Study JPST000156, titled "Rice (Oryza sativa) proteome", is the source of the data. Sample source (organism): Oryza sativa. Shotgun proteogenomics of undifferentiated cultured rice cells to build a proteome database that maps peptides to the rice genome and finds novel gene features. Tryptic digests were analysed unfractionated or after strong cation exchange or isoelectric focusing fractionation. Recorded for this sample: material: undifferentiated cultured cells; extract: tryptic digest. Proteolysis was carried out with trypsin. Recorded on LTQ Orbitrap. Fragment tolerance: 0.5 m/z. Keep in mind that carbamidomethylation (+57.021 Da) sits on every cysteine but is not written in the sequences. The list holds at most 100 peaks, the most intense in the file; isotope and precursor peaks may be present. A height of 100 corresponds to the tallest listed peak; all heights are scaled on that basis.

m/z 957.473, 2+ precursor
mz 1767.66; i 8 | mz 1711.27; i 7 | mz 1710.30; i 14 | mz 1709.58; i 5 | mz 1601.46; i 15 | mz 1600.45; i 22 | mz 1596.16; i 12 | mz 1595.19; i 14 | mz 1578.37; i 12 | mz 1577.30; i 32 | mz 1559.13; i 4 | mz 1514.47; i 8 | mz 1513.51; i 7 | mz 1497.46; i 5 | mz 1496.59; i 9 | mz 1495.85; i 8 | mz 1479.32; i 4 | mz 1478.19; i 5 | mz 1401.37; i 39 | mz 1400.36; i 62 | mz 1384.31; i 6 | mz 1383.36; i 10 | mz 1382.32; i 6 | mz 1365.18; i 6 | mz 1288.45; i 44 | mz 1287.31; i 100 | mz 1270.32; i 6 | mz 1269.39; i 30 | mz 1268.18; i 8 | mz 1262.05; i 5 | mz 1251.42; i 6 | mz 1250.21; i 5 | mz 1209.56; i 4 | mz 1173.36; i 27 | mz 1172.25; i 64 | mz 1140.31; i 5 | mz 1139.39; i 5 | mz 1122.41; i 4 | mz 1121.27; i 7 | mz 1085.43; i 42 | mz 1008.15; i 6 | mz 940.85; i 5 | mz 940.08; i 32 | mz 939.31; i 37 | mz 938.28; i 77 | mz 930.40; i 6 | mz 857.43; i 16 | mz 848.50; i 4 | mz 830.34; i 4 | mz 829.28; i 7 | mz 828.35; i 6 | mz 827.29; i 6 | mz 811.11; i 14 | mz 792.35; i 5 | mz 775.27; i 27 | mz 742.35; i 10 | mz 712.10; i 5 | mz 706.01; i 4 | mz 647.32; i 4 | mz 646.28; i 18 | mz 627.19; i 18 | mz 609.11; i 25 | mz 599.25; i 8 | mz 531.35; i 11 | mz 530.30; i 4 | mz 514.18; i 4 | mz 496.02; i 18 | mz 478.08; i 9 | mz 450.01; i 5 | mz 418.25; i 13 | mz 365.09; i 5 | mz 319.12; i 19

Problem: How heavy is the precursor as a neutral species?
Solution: Applying (m/z − 1.00728) × 2 yields 1912.931 Da.

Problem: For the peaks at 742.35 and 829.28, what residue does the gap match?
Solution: The spacing of 86.93 matches serine (S), whose residue mass is 87.03.

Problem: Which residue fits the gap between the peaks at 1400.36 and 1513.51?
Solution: With a residue mass of 113.08, leucine or isoleucine (L/I) matches the gap of 113.15.

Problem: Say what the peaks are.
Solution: [(1287.31, "y(11)"), (938.28, "y(8)"), (1172.25, "y(10)"), (1400.36, "y(12)"), (1288.45, "y(11) isotope"), (1085.43, "y(9)"), (1401.37, "y(12) isotope"), (939.31, "y(8) isotope"), (775.27, "y(7)"), (1173.36, "y(10) isotope"), (609.11, "b(6)-H2O"), (1600.45, "y(14)"), (319.12, "y(3)"), (496.02, "b(5)-H2O"), (646.28, "y(6)"), (627.19, "b(6)"), (857.43, "y(15) 2+"), (1601.46, "y(14) isotope"), (811.11, "b(8)-H2O"), (418.25, "y(4)"), (531.35, "y(5)"), (1383.36, "b(12)"), (742.35, "b(7)"), (1496.59, "b(13)"), (599.25, "a(6)"), (1121.27, "b(10)-H2O"), (829.28, "b(8)"), (1513.51, "y(13)"), (1384.31, "b(12) isotope"), (1497.46, "b(13) isotope"), (1139.39, "b(10)"), (830.34, "b(8) isotope"), (647.32, "y(6) isotope"), (1122.41, "b(10)-H2O isotope")]

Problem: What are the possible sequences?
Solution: EALSLLDSFYEDLVDGK
Probability: 99%